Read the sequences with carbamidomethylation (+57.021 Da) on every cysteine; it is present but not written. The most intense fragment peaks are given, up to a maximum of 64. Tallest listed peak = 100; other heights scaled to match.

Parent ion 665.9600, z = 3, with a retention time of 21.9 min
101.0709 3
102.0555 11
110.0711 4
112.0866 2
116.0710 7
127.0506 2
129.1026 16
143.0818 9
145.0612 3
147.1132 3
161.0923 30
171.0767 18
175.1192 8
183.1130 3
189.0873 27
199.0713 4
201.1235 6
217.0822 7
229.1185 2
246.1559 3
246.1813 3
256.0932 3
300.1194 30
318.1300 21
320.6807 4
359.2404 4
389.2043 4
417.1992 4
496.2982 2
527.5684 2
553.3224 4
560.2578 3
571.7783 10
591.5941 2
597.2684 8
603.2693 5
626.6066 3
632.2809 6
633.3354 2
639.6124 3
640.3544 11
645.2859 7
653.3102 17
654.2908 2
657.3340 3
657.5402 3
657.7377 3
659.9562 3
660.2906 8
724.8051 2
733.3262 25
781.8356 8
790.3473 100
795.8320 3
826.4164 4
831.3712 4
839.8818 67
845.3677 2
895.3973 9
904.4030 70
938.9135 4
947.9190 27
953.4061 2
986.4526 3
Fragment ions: 175.1192 is y1 +R, 246.1559 is y2 +A, 359.2404 is y3 +L, 496.2982 is y4 +H, 553.3224 is y5 +G, 640.3544 is y6 +S, 320.6807 is y6^2, 826.4164 is y8 +GE, 986.4526 is y9 +C, 571.7783 is y10^2 +R, 653.3102 is y11^2 +Y, 733.3262 is y12^2 +C, 790.3473 is y13^2 +N, 839.8818 is y14^2 +V, 560.2578 is y14^3, 904.4030 is y15^2 +E, 603.2693 is y15^3, 947.9190 is y16^2 +S, 632.2809 is y16^3, 189.0873 is b2 +TS, 318.1300 is b3 +E, 417.1992 is b4 +V, 781.8356 is y13-17^2, 831.3712 is y14-17^2, 895.3973 is y15-18^2, 938.9135 is y16-18^2, 171.0767 is b2-18, 300.1194 is b3-18, 161.0923 is a2, 389.2043 is a4, 659.9562 is p-18^3, 660.2906 is p-17^3, 127.0506 is int(SG-18), 145.0612 is int(SG), 199.0713 is int(SE-18), 201.1235 is int(EV-28), 217.0822 is int(SE), 229.1185 is int(EV), 102.0555 is imm(E), 110.0711 is imm(H), 112.0866 is imm(R-17)
Rank 1: TSEVNCYRCGESGHLAR [90%]
Modified residues: only the fixed ones | Elemental formula: C79H126N28O29S2 | Share of listed intensity explained: 86% | Backbone bonds with an ion: 15 of 16 | Protein match: CCHC-type zinc finger nucleic acid binding protein (CNBP, P62633) | Protein positions: 153-169 | Protein's organism: Homo sapiens | Order taken from the database: G10-E11

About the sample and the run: Origin (species): Homo sapiens. Sample details: strain: K562; material: cytoplasmic fraction; extract: total protein; method: nanoLC-MS/MS Q Exactive Plus, data-dependent; fraction: unfractionated. Peptides were generated by digestion with trypsin. Precursors were fragmented using HCD.